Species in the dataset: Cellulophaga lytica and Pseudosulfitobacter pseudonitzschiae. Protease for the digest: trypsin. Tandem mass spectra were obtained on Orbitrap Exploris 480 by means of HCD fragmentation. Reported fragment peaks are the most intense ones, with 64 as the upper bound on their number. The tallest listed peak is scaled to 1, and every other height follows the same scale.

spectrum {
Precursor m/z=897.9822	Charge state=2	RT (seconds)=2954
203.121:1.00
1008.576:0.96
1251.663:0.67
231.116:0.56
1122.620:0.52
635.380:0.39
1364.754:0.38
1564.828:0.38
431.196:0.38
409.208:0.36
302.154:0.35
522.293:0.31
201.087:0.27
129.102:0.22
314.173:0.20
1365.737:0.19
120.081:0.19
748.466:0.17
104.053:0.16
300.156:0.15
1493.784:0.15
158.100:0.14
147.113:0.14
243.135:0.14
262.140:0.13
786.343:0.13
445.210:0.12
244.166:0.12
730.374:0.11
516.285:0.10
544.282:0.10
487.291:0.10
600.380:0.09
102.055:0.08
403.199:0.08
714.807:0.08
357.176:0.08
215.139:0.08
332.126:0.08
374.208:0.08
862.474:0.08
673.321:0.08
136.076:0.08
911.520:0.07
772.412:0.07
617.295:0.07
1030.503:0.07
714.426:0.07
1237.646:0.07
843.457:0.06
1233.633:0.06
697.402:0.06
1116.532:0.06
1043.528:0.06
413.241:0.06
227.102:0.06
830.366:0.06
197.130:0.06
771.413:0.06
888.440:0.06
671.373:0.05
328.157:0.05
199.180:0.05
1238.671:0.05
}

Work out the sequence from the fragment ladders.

For the precursor at m/z 897.9822 in charge state 2+, the neutral mass is 1793.950 Da.

With water plus a proton (19.018) as the starting point, the y ladder from the C-terminus reads:
y1 147.113: +128.095 = K
y2 262.140: +115.027 = D
y3 409.208: +147.068 = F
y4 522.293: +113.085 = L/I
y5 635.380: +113.087 = L/I
y6 748.466: +113.086 = L/I
y7 911.520: +163.054 = Y
y8 1008.576: +97.056 = P
y9 1122.620: +114.044 = N
y10 1251.663: +129.043 = E
y11 1364.754: +113.091 = L/I
y12 1493.784: +129.030 = E
y13 1564.828: +71.044 = A
The gap from the last y ion to the whole peptide (MH+) is 230.13, which corresponds to unidentified residues

b ions: N-terminus first, starting mass one proton (1.007):
b2 231.116: +230.109 = a gap that fits E + T, or M + V (order open)
b3 302.154: +71.038 = A
b4 431.196: +129.042 = E
b5 544.282: +113.086 = L/I
b6 673.321: +129.039 = E

The steps fix <230.109>AELENPYLLLFDK, where a mass stands for residues that they leave open. L = Leu or Ile.

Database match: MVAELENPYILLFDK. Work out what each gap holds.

Gap 230.109 -> MV (230.109)
Whole peptide: calculated 1793.927 Da, measured 1793.950.

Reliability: fairly confident, 90%
Ion assignments:
147.113  y1
262.140  y2
409.208  y3
522.293  y4
635.380  y5
748.466  y6
911.520  y7
1008.576  y8
1122.620  y9
1251.663  y10
1364.754  y11
1493.784  y12
1564.828  y13
231.116  b2
302.154  b3
431.196  b4
544.282  b5
673.321  b6
129.102  y1-H2O
203.121  a2
403.199  a4
516.285  a5
201.087  internal-AE
215.139  internal-EL-CO
243.135  internal-EL
300.156  internal-VAE
314.173  internal-AEL
357.176  internal-LEN
374.208  internal-PYI
413.241  internal-VAEL
487.291  internal-PYIL
600.380  internal-PYILL
102.055  E immonium
104.053  M immonium
120.081  F immonium
136.076  Y immonium